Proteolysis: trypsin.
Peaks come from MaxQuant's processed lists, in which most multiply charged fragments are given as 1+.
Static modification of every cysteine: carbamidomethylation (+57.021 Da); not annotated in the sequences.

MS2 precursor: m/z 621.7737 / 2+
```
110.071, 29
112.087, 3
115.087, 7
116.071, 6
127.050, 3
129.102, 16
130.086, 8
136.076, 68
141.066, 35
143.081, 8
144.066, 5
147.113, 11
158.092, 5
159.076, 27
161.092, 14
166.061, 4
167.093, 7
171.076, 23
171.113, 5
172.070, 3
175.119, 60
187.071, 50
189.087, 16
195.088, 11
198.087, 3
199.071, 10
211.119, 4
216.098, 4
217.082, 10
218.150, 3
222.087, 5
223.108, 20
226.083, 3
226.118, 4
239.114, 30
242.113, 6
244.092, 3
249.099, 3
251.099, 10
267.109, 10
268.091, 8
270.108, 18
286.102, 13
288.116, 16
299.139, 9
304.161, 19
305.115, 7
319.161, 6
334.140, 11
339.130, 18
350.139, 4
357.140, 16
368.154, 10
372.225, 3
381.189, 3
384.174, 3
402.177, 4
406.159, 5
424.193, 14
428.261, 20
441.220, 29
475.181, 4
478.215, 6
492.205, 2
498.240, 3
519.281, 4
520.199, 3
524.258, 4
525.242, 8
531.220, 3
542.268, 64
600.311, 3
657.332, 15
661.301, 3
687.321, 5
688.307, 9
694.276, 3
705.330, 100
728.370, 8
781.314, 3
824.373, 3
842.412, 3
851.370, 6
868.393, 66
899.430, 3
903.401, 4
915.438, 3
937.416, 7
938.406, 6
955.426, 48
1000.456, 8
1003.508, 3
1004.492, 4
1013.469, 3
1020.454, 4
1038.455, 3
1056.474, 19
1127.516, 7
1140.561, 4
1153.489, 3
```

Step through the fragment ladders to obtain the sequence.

For the precursor at m/z 621.7737 in charge state 2+, the neutral mass is 1241.533 Da.

The y ions, taken from the C-terminus, build up from water plus a proton (19.018):
y1 175.119: +156.101 = R
y2 304.161: +129.042 = E
y3 441.220: +137.059 = H
y4 542.268: +101.048 = T
y5 705.330: +163.062 = Y
y6 868.393: +163.063 = Y
y7 955.426: +87.033 = S
y8 1056.474: +101.048 = T
Interval from the last y ion to the full peptide (MH+): 186.07 = a gap, perhaps W, or A + D, or E + G

b-ion series, N-terminus onward, starting at 1.007 (a proton):
b ion 187.071: +186.064 = a gap, perhaps W, or A + D, or E + G
b ion 288.116: +101.045 = T

Reading, N- to C-terminus: [gap 186.064]TSYYTHER (unresolved stretches are given as masses).

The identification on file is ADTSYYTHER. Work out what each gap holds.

186.064 = AD (calculated 186.064)
Peptide mass: 1241.531 Da (calculated).

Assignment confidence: firm
Peaks accounted for: y1 at 175.119, y2 at 304.161, y3 at 441.220, y4 at 542.268, y5 at 705.330, y6 at 868.393, y7 at 955.426, y7^2+ at 478.215, y8 at 1056.474, b2 at 187.071, b3 at 288.116, y1-17 at 158.092, y3-17 at 424.193, y4-18 at 524.258, y4-17 at 525.242, y5-18 at 687.321, y5-17 at 688.307, y6-17 at 851.370, y7-18 at 937.416, y7-17 at 938.406, y8-18 at 1038.455, y9-18 at 1153.489, b3-18 at 270.108, b4-18 at 357.140, b5-18 at 520.199, a2 at 159.076, TS-28 internal at 161.092, TS-18 internal at 171.076, TS internal at 189.087, DT-18 internal at 199.071, TH-28 internal at 211.119, DT internal at 217.082, TH internal at 239.114, HE-18 internal at 249.099, HE internal at 267.109, THE internal at 368.154, YTH internal at 402.177, YTHE internal at 531.220, immonium H at 110.071, immonium R-17 at 112.087, immonium Y at 136.076